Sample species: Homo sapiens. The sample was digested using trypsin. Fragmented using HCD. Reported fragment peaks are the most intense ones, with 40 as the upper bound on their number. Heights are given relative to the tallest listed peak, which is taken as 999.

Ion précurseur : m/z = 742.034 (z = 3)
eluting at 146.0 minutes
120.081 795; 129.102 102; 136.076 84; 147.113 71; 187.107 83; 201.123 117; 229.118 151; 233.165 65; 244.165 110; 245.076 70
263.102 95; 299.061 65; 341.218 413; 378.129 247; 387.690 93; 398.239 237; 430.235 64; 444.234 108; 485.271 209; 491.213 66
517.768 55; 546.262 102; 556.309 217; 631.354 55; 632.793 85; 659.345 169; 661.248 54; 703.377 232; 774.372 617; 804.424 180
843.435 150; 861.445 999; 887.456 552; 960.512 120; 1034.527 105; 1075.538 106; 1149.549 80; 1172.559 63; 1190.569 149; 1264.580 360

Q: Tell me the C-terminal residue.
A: Lysine (K)

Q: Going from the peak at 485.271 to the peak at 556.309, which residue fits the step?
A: The distance between the peaks is 71.038, which fits the residue mass of alanine (A), 71.037.

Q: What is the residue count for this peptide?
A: Its length is 21 residues.

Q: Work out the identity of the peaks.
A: 147.113 (y1 +K), 244.165 (y2 +P), 341.218 (y3 +P), 398.239 (y4 +G), 485.271 (y5 +S), 556.309 (y6 +A), 703.377 (y7 +F), 804.424 (y8 +T), 861.445 (y9 +G), 960.512 (y10 +V), 1075.538 (y11 +D), 1190.569 (y12 +D), 546.262 (b5), 659.345 (b6 +L), 774.372 (b7 +D), 387.690 (b7²⁺), 887.456 (b8 +L), 444.234 (b8²⁺), 1034.527 (b9 +F), 517.768 (b9²⁺), 1149.549 (b10 +D), 1264.580 (b11 +D), 632.793 (b11²⁺), 129.102 (y1-H2O), 843.435 (y9-H2O), 1172.559 (y12-H2O), 631.354 (a6), 201.123 (LD-CO internal), 229.118 (LD internal), 263.102 (FD internal), 378.129 (FDD internal), 491.213 (DLFD internal), 120.081 (F immonium)

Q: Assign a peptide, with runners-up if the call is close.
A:
* SSRSQLDLFDDVGTFASGPPK (confident, 99%)

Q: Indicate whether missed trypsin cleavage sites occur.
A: 1 (after R3).

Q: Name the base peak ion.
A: At m/z 861.445: y9, corresponding to the last 9 residues (GTFASGPPK), charge 1+.